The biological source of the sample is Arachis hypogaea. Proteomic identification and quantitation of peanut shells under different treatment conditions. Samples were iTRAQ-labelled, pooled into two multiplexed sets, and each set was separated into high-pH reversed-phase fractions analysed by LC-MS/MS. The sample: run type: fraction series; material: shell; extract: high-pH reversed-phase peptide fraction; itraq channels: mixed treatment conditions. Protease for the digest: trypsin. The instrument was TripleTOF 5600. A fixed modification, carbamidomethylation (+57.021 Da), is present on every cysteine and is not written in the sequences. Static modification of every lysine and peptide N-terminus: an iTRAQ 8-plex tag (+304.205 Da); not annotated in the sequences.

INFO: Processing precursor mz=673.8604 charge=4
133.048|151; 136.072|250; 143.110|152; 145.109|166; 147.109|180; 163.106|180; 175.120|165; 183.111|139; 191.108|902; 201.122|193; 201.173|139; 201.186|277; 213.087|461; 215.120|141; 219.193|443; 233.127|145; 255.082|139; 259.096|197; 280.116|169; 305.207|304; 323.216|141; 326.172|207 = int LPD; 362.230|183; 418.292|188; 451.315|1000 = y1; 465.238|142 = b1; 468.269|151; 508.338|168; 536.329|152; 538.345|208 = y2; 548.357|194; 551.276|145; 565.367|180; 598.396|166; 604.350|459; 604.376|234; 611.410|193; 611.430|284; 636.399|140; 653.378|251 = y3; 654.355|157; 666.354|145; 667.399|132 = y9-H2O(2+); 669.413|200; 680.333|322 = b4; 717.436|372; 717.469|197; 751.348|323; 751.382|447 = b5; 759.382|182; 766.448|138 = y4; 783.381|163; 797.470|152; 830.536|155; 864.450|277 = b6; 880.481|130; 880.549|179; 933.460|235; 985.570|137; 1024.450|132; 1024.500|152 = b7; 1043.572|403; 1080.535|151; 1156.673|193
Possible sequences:
- CGSAAICFVAFLPDILDSK	0.99
Modifications: only the fixed ones
Calculated monoisotopic mass: 2691.4226 Da
Mass error: -3.7 ppm
Intensity explained: 22%
Backbone bonds with an ion: 9 of 18
Observed mass: 2691.412 Da